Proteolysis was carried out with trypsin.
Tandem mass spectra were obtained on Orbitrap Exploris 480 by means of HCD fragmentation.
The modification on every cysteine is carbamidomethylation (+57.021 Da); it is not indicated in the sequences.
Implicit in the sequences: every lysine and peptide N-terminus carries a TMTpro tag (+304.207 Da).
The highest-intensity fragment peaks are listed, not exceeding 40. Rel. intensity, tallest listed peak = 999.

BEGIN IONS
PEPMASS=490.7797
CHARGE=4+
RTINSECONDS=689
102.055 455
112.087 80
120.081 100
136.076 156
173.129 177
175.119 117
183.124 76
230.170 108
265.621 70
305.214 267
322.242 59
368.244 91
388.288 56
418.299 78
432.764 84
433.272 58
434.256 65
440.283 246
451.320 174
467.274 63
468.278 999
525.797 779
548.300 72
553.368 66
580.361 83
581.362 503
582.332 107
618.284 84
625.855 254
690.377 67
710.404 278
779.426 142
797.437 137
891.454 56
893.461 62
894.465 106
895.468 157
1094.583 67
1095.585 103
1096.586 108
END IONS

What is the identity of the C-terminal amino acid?
That is lysine (K).

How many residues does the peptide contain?
The peptide has 11 residues.

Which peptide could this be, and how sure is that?
YLESLGEEQRK
Match probability: 99%

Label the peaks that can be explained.
mz,ion
451.320,y1+
368.244,y3++
432.764,y4++
525.797,y6++
625.855,y8++
690.377,y9++
468.278,b1+
581.362,b2+
710.404,b3+
797.437,b4+
1096.586,b7+
779.426,b4-H2O+
440.283,a1+
553.368,a2+
102.055,immonium E
112.087,immonium R-NH3
136.076,immonium Y
305.214,cleaved tag

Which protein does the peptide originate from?
Nucleobindin-1 (Nucb1, Q02819), residues 189 to 199.

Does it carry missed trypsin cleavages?
No cut occurred after R10, so the count is 1.

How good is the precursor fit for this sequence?
m/z calculated: 490.7803. Resulting error: -1.3 ppm.